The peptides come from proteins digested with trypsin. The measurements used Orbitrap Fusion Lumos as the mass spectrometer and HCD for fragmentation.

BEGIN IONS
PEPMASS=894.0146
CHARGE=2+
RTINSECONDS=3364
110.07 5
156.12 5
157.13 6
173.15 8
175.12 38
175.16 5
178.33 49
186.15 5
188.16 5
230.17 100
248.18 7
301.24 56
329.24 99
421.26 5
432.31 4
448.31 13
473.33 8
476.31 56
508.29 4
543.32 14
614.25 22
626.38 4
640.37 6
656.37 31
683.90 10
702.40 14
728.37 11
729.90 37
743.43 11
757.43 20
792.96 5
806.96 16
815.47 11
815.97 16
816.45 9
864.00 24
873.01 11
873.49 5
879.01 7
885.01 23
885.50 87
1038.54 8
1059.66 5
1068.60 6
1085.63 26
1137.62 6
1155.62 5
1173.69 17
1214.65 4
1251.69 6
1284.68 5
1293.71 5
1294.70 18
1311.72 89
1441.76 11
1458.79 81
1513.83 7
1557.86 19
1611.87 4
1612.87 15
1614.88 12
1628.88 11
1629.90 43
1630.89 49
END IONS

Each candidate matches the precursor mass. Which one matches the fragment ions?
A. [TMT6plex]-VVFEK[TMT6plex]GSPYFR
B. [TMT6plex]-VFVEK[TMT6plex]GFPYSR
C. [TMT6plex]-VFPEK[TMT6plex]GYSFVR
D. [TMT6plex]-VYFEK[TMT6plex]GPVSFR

Final answer: C, [TMT6plex]-VFPEK[TMT6plex]GYSFVR.

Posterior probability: 0.99
Peak assignments:
m/z 175.12: y1 +R
m/z 421.26: y3 +FV
m/z 508.29: y4 +S
m/z 728.37: y6 +GY
m/z 1085.63: y7 +K[TMT6plex]
m/z 543.32: y7^2+
m/z 1311.72: y9 +PE
m/z 656.37: y9^2+
m/z 1458.79: y10 +F
m/z 729.90: y10^2+
m/z 329.24: b1 +[TMT6plex]-V
m/z 476.31: b2 +F
m/z 702.40: b4 +PE
m/z 1059.66: b5 +K[TMT6plex]
m/z 640.37: b7^2+ +GY
m/z 683.90: b8^2+ +S
m/z 1513.83: b9 +F
m/z 757.43: b9^2+
m/z 806.96: b10^2+ +V
m/z 1068.60: y7-17
m/z 1293.71: y9-18
m/z 1294.70: y9-17
m/z 1441.76: y10-17
m/z 301.24: a1
m/z 448.31: a2
m/z 885.01: precursor-18^2+
m/z 885.50: precursor-17^2+
m/z 230.17: tag ion